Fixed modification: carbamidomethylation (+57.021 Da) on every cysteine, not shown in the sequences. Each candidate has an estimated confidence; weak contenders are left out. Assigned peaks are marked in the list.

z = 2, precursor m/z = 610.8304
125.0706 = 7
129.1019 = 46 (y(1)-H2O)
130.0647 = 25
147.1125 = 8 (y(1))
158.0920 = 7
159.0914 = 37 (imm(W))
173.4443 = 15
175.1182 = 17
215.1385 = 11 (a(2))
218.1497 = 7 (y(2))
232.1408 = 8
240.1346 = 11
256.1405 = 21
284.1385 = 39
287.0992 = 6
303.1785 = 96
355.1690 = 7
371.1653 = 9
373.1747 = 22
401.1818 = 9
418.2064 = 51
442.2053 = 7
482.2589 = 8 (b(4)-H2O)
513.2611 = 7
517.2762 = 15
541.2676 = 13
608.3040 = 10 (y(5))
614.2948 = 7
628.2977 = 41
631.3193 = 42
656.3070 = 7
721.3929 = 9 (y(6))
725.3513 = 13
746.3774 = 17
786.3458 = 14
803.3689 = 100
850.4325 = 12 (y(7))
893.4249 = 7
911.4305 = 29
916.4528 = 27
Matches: {"ELKEIAEW[Trp->Kynurenin]AK": "40%"}

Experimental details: Sampled organism(s): Fusobacterium nucleatum subsp. nucleatum ATCC 23726. Conditions of this sample: strain: ATCC 23726. Protease: trypsin. The peptide ions were fragmented by HCD; the mass spectrometer was Orbitrap Fusion.